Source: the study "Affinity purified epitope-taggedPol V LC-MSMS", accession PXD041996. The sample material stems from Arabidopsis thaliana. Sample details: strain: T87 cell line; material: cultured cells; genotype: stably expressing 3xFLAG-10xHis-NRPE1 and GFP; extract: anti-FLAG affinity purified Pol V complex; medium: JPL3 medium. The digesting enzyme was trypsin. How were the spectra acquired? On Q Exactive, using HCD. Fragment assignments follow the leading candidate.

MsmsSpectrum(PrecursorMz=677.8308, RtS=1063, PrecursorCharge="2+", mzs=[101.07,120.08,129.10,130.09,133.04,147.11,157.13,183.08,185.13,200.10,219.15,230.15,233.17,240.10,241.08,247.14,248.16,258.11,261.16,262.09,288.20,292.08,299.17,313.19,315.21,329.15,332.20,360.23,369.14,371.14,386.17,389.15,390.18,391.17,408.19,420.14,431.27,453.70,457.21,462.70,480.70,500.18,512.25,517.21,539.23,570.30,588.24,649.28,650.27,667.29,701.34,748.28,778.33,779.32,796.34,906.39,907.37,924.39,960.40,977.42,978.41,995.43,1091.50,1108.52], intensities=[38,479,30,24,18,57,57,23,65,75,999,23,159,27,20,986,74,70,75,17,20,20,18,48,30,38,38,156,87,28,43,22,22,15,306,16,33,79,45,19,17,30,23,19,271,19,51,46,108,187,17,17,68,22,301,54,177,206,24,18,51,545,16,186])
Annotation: 147.11 -> y1 +K | 248.16 -> y2 +T | 408.19 -> y3 +C(cam) | 539.23 -> y4 +M | 667.29 -> y5 +Q | 796.34 -> y6 +E | 924.39 -> y7 +Q | 462.70 -> y7^2 | 995.43 -> y8 +A | 1108.52 -> y9 +I | 247.14 -> b2 +VF | 360.23 -> b3 +I | 431.27 -> b4 +A | 129.10 -> y1-H2O | 130.09 -> y1-NH3 | 230.15 -> y2-H2O | 390.18 -> y3-H2O | 391.17 -> y3-NH3 | 649.28 -> y5-H2O | 650.27 -> y5-NH3 | 778.33 -> y6-H2O | 906.39 -> y7-H2O | 907.37 -> y7-NH3 | 453.70 -> y7-H2O^2 | 977.42 -> y8-H2O | 978.41 -> y8-NH3 | 1091.50 -> y9-NH3 | 219.15 -> a2 | 157.13 -> internal IA-CO | 185.13 -> internal IA | 200.10 -> internal AQ | 233.17 -> internal FI-CO | 240.10 -> internal QE-H2O | 258.11 -> internal QE | 261.16 -> internal FI | 262.09 -> internal C(cam)T | 292.08 -> internal MC(cam) | 313.19 -> internal IAQ | 329.15 -> internal AQE | 332.20 -> internal FIA | 371.14 -> internal EQM-H2O | 386.17 -> internal QEQ | 389.15 -> internal EQM | 420.14 -> internal QMC(cam) | 457.21 -> internal AQEQ | 517.21 -> internal QEQM | 101.07 -> immonium Q | 120.08 -> immonium F | 133.04 -> immonium C(cam)
Top hit: VFIAQEQMC(cam)TK
Est. probability: 0.99
Mods: carbamidomethylation on C9
Elemental formula: C58H95N15O18S2
Calculated mass: 1353.6421 Da
Mass error: +3.7 ppm
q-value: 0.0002
Precursor neutral mass: 1353.647 Da